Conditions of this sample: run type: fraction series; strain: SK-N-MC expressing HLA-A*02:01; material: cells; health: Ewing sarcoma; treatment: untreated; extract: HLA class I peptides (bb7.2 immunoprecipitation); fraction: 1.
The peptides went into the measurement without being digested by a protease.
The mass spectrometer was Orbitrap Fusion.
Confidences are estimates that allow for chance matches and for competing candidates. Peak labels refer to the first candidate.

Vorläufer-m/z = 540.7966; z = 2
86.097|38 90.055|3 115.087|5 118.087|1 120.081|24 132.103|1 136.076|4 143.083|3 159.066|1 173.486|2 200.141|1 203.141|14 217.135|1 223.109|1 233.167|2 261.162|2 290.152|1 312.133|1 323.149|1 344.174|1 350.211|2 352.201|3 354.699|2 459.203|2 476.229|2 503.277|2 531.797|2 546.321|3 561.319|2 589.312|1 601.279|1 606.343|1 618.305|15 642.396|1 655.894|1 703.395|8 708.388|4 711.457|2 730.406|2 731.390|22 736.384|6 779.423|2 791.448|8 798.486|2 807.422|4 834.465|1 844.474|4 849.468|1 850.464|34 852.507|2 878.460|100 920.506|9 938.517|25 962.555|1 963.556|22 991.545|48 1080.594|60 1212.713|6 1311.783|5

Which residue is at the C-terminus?
Alanine, written A.

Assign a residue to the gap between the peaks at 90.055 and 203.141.
The residue mass of leucine or isoleucine (L/I) is 113.084, which matches the gap of 113.086.

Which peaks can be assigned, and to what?
y1+ +A = 90.055; y2+ +L = 203.141; y3+ +F = 350.211; y7+ = 791.448; y8+ +F = 938.517; b2+ +AA = 143.083; b3+ +F = 290.152; b5+ +GR = 503.277; b6+ +D = 618.305; b7+ +L = 731.390; b8+ +F = 878.460; b9+ +L = 991.545; y8-H2O+ = 920.506; b6-NH3+ = 601.279; a2+ = 115.087; a7+ = 703.395; a8+ = 850.464; a9+ = 963.556; precursor-H2O++ = 531.797; precursor+ = 1080.594; LF-CO internal = 233.167; LF internal = 261.162; FGRD internal = 476.229; immonium L/I = 86.097; immonium F = 120.081

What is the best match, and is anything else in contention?
AAFGRDLFLA
Est. probability: 99%
Also possible: nothing close

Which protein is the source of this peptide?
Elongator complex protein 2 (ELP2, Q6IA86), residues 216 to 225.

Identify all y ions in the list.
y1, y2, y3, y7 and y8.

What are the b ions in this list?
b2, b3, b5, b6, b7, b8 and b9.

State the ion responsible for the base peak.
That's b8+ at m/z 878.460, in other words the first 8 residues (AAFGRDLF), charge 1+.